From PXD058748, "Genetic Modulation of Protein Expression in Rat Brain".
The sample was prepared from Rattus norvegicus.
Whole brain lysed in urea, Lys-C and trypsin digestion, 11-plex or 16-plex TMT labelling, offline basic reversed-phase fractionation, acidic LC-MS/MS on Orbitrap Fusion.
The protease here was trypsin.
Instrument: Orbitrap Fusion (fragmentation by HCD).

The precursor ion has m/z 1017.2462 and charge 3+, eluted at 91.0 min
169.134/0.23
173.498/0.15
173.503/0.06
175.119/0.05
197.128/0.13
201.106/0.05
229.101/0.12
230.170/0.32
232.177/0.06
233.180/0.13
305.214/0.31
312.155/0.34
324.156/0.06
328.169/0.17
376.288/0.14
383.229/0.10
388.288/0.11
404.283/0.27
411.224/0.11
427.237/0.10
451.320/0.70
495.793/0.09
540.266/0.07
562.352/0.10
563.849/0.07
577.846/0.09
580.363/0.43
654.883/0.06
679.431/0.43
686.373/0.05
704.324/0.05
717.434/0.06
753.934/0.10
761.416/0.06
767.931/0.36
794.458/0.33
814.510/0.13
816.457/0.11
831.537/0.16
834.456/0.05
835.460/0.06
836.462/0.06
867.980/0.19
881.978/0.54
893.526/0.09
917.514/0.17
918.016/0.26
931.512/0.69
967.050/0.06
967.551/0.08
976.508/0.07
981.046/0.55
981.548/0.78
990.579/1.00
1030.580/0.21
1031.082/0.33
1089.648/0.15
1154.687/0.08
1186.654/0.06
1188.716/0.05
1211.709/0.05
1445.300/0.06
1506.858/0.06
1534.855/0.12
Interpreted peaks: y1 at 451.320 | y2 at 580.363 | y3 at 679.431 | y4 at 794.458 | y5 at 893.526 | y6 at 990.579 | y6^2+ at 495.793 | y7 at 1089.648 | y8 at 1188.716 | b1 at 404.283 | b3 at 562.352 | b5 at 831.537 | b8 at 1154.687 | b8^2+ at 577.846 | b9 at 1211.709 | b10^2+ at 654.883 | b12 at 1534.855 | b12^2+ at 767.931 | b13^2+ at 816.457 | b14^2+ at 881.978 | b15^2+ at 931.512 | b16^2+ at 981.046 | b17^2+ at 1030.580 | b5-17 at 814.510 | a1 at 376.288 | a12 at 1506.858 | int VP-28 at 169.134 | int VP at 197.128 | int PM-28 at 201.106 | int PM at 229.101 | int PVD at 312.155 | int PPE at 324.156 | int PMV at 328.169 | int VPVD at 411.224 | int PMVV at 427.237 | int PVDVE at 540.266 | cleaved tag at 305.214 | b16^2+ M+1 at 981.548 | b17^2+ M+1 at 1031.082
Candidate: [+304.2071]-VGTLRPPEGPPEPMVVVPVDVEK[+304.2071], 99%
Formula: C126[13C]14H231N29[15N]4O39S | Calculated monoisotopic mass: 3048.7179 Da | Explained intensity: 80% | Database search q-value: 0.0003 | Precursor neutral mass: 3048.717 Da